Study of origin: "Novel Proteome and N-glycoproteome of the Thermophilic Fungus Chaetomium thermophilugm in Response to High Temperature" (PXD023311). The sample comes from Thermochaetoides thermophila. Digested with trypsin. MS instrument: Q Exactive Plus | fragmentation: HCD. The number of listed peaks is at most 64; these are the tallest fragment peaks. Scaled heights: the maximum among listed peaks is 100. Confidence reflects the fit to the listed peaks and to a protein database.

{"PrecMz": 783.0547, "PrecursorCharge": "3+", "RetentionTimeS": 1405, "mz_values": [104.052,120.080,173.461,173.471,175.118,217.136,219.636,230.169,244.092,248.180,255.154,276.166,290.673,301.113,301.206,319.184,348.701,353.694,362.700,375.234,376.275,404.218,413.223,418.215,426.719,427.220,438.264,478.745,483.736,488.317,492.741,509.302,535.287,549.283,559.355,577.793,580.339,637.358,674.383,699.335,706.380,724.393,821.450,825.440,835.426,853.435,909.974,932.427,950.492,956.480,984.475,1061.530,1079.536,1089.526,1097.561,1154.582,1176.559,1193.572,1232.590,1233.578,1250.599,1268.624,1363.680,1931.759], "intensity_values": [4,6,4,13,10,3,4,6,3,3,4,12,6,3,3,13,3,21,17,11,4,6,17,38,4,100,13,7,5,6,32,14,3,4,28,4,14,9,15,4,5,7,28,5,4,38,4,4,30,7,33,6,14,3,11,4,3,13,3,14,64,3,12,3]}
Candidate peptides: {"[TMT6plex]-AHAAGSEMIGNEEFDAIVTR": 0.99}
PTMs: a TMT 6/10/11-plex tag on the N-terminus | Formula: C97[13C]4H160N27[15N]O34S | Calculated monoisotopic mass: 2346.1477 Da | Precursor error: -2.3 ppm | Explained intensity: 90% | Backbone bonds with an ion: 19 of 19 | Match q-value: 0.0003 | Measured neutral mass: 2346.142 Da
Fragment assignments: imm. M at 104.05 | imm. F at 120.08 | y1 at 175.12 | b2^2+ at 219.64 | intact tag at 230.17 | int. NE at 244.09 | b3^2+ at 255.15 | y2 at 276.17 | b4^2+ at 290.67 | int. GNE at 301.11 | b1 at 301.21 | b5^2+ at 319.18 | b6-H2O^2+ at 353.69 | b6^2+ at 362.70 | y3 at 375.23 | b7-H2O^2+ at 418.22 | b7^2+ at 427.22 | b2 at 438.26 | b8-H2O^2+ at 483.74 | y4 at 488.32 | b8^2+ at 492.74 | b3 at 509.30 | b9^2+ at 549.28 | y5 at 559.36 | b10^2+ at 577.79 | b4 at 580.34 | b5 at 637.36 | y6 at 674.38 | b12^2+ at 699.34 | b6-H2O at 706.38 | b6 at 724.39 | y7 at 821.45 | a7 at 825.44 | b7-H2O at 835.43 | b7 at 853.44 | y8 at 950.49 | a8 at 956.48 | b8 at 984.48 | y9-H2O at 1061.53 | y9 at 1079.54 | b9 at 1097.56 | b10 at 1154.58 | y10-NH3 at 1176.56 | y10 at 1193.57 | y11-H2O at 1232.59 | y11-NH3 at 1233.58 | y11 at 1250.60 | b11 at 1268.62 | y12 at 1363.68